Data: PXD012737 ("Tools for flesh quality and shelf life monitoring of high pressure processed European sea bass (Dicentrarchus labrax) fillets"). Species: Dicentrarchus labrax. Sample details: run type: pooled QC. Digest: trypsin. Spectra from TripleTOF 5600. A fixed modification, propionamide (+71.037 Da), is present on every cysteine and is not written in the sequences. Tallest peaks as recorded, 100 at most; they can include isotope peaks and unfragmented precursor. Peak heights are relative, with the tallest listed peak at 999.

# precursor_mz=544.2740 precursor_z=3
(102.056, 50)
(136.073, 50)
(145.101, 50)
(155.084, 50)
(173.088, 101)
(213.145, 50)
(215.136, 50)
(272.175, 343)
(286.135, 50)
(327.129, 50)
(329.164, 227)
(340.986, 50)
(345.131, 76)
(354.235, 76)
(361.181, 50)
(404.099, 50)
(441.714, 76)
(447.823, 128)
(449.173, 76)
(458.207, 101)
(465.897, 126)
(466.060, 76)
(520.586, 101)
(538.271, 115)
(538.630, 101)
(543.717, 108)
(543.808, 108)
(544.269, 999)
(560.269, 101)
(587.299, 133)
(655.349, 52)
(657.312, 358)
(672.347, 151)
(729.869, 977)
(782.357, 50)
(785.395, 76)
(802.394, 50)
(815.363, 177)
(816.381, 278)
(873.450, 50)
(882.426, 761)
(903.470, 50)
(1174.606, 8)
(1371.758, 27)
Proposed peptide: ATDGLYKPGAPCNPR
P(correct): 99%
Chemical formula: C70H111N21O22S; Calculated monoisotopic mass: 1629.7933 Da; Mass error: +4.2 ppm; Matched intensity: 51%; Backbone bonds with an ion: 8 of 14; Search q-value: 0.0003; Protein match: Titin (A0A8P4FY84); Protein positions: 14525-14539; Neutral mass: 1629.800 Da; Stretches of unproven order: A1-T2, G4-L5, Y6-K7, P8-G9, C12-N13, P14-R15
Interpreted peaks:
| m/z | ion |
|---|---|
| 729.869 | y13 2+ |
| 882.426 | y8 |
| 657.312 | y5 |
| 272.175 | y2 |
| 329.164 | y5 2+ |
| 672.347 | y12 2+ |
| 587.299 | y10 2+ |
| 538.271 | precursor-H2O 3+ |
| 560.269 | y4 |
| 441.714 | y8 2+ |
| 136.073 | imm(Y) |
| 145.101 | a2 |
| 155.084 | b2-H2O |
| 327.129 | b4-H2O |
| 903.470 | b9 |